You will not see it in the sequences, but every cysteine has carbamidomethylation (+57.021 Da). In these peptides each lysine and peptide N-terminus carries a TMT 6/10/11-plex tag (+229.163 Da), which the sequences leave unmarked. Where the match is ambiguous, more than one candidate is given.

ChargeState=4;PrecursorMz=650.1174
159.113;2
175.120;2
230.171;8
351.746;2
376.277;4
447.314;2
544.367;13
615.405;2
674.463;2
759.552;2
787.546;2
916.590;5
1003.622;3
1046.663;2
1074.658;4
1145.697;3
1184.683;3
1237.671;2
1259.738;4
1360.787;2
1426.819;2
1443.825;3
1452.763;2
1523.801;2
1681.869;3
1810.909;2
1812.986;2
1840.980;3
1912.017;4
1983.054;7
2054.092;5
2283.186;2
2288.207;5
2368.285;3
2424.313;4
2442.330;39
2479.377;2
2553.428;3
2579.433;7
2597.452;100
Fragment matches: -
Proposed peptides: none found
Measured neutral mass: 2596.440 Da

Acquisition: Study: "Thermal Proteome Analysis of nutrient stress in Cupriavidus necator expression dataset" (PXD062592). The sample under study is from Cupriavidus necator H16. Conditions of this sample: strain: H16; material: cells. Digestion protease: trypsin. The instrument used was Q Exactive. Processing: isotope clusters collapsed and converted to charge 1; other peaks left as measured.